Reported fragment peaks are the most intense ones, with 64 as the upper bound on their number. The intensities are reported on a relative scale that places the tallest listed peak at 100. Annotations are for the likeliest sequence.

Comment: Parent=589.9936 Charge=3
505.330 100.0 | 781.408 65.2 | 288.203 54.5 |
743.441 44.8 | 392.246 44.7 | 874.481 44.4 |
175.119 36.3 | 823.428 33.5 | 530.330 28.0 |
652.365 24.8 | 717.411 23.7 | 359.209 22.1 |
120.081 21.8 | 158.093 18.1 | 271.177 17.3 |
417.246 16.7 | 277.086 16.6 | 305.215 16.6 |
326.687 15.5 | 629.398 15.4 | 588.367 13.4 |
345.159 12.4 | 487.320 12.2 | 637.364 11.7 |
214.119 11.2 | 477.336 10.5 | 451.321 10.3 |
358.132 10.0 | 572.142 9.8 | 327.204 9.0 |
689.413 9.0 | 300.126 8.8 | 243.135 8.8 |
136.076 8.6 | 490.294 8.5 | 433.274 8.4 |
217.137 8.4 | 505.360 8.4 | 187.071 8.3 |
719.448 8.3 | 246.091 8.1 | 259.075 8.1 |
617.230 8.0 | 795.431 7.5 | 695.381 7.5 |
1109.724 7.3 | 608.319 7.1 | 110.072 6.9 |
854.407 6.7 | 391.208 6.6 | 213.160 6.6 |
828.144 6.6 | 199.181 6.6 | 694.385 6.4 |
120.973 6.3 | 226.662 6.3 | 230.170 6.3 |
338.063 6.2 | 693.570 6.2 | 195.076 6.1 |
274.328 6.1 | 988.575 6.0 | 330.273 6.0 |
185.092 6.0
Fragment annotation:
175.119  y1 +R
288.203  y2 +L
417.246  y3 +E
530.330  y4 +L
629.398  y5 +V
743.441  y6 +N
874.481  y7 +M
392.246  b1 +[TMTpro]-S
505.330  b2 +I
652.365  b3 +M[Oxidation]
781.408  b4 +E
158.093  y1-NH3
271.177  y2-NH3
487.320  b2-H2O
588.367  b3-CH4SO
717.411  b4-CH4SO
477.336  a2
213.160  internal VL
214.119  internal NV
243.135  internal EL
246.091  internal MN
259.075  internal M[Oxidation]E-H2O
277.086  internal M[Oxidation]E
327.204  internal NVL
345.159  internal MNV
305.215  intact tag
Top candidate: [TMTpro]-SIM[Oxidation]ELMNVLELR
Reliability: confident
Close rivals: none
Theoretical neutral mass: 1766.9595 Da
Cleavages seen: 11 of 11
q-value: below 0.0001
Protein match: Structural maintenance of chromosomes protein 3 (SMC3, Q9UQE7)
Observed mass: 1766.959 Da

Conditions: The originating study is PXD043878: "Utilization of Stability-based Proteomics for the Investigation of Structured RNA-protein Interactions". Species sampled: Homo sapiens. Conditions of this sample: strain: LNCaP; material: nuclear lysate. The peptides result from digestion with trypsin. Instrument: Orbitrap Exploris 480 (fragmentation by HCD).